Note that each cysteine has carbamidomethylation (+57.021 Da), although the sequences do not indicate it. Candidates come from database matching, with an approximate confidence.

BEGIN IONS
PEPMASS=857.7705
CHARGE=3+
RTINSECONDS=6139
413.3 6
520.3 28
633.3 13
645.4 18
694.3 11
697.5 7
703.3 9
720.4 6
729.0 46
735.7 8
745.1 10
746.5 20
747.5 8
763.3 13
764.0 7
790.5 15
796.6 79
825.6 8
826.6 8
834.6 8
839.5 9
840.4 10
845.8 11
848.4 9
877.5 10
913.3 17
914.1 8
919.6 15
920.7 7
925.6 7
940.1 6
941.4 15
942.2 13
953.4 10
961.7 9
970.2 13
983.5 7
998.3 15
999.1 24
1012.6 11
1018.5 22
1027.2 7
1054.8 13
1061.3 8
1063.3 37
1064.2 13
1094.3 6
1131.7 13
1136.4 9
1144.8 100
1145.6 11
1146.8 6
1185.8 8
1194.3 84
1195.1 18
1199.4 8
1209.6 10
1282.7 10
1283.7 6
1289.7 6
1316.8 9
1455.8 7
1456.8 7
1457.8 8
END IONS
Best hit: AIVYENGPHVTTPEWMLLPMHK[+8.0142] (99%)
Formula: C112[13C]6H179N27[15N]2O31S2
Calculated monoisotopic mass: 2570.2905 Da
Precursor error: -0.3 ppm
Intensity explained: 42%
Bonds covered: 8 of 21
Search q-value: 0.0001
Organism: Staphylococcus aureus
Neutral mass: 2570.290 Da
Residues whose order the peaks leave open: A1-I2, E5-N6, G7-T12, P13-W15, M16-L17, P19-K22
Assignments: 520.3 y4, 633.3 y5, 877.5 y7, 1289.7 y10, 645.4 y10++, 941.4 y16++, 1063.3 y18++, 1144.8 y19++, 1194.3 y20++, 1282.7 b12, 848.4 b15++, 970.2 b17++, 1131.7 b20-H2O++, 953.4 a9, 746.5 y6 or y12++, 913.3 y15++ or b16++, 1283.7 b12 iso1

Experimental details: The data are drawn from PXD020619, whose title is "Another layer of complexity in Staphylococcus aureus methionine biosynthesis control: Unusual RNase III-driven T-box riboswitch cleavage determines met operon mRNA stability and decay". The sample was sourced from Staphylococcus aureus subsp. aureus str. Newman. The peptides result from digestion with trypsin. These are CID spectra. The fragment scans are low resolution (about ±0.5 m/z).